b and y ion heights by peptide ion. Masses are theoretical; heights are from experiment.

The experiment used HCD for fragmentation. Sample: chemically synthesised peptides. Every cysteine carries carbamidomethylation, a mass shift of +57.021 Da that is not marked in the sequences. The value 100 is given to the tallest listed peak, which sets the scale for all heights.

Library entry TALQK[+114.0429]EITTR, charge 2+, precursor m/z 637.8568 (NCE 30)
173.092(46.0%) "b2"
175.119(10.0%) "y1"
276.167(14.0%) "y2"
286.176(16.0%) "b3"
377.214(43.0%) "y3"
414.235(9.0%) "b4"
431.243(8.0%) "y6²⁺"
490.298(26.0%) "y4"
495.272(25.0%) "y7²⁺"
551.814(100.0%) "y8²⁺"
587.333(14.0%) "y9²⁺"
619.341(60.0%) "y5"
656.373(9.0%) "b5"
785.415(6.0%) "b6"
861.479(94.0%) "y6"
898.499(6.0%) "b7"
989.537(61.0%) "y7"
999.547(3.0%) "b8"
1102.621(29.0%) "y8"
1173.659(1.0%) "y9"

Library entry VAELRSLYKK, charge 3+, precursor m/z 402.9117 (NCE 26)
147.113(10.0%) "y1"
171.113(7.0%) "b2"
275.208(3.0%) "y2"
438.271(1.0%) "y3"
454.290(11.0%) "y7²⁺"
518.811(40.0%) "y8²⁺"
554.330(100.0%) "y9²⁺"

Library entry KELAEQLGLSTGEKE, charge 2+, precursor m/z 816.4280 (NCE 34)
148.060(11.4%) "y1"
258.145(42.9%) "b2"
276.155(100.0%) "y2"
371.229(34.3%) "b3"
405.198(14.3%) "y3"
442.266(17.1%) "b4"
462.219(37.1%) "y4"
563.267(37.1%) "y5"
571.309(20.0%) "b5"
650.299(62.8%) "y6"
699.367(20.0%) "b6"
763.383(17.1%) "y7"
812.451(25.7%) "b7"
820.405(71.4%) "y8"
869.473(17.1%) "b8"
933.489(31.4%) "y9"
982.557(20.0%) "b9"
1061.547(17.1%) "y10"
1069.589(8.6%) "b10"
1170.636(5.7%) "b11"
1190.590(22.9%) "y11"
1227.658(5.7%) "b12"
1261.627(25.7%) "y12"
1356.701(11.4%) "b13"
1374.711(20.0%) "y13"
1503.754(5.7%) "y14"

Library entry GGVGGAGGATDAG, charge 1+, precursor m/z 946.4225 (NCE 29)
147.076(7.0%) "y2"
214.119(5.8%) "b3"
262.103(12.8%) "y3"
271.140(10.5%) "b4"
328.162(15.1%) "b5"
363.151(36.0%) "y4"
399.199(70.9%) "b6"
434.188(10.5%) "y5"
456.220(37.2%) "b7"
491.210(20.9%) "y6"
513.242(43.0%) "b8"
548.231(100.0%) "y7"
584.279(98.8%) "b9"
619.268(36.0%) "y8"
676.290(40.7%) "y9"
685.326(62.8%) "b10"
733.311(87.2%) "y10"
800.353(89.6%) "b11"
832.380(20.9%) "y11"
871.390(69.8%) "b12"
889.401(3.5%) "y12"

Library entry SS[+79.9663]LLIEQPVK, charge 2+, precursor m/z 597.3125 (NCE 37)
147.113(24.0%) "y1"
246.181(7.0%) "y2"
255.038(5.0%) "b2"
343.234(100.0%) "y3"
357.213(1.0%) "y6²⁺"
368.122(5.0%) "b3"
471.293(12.0%) "y4"
481.206(2.0%) "b4"
600.335(45.0%) "y5"
713.419(81.0%) "y6"
826.503(57.0%) "y7"
939.587(3.0%) "y8"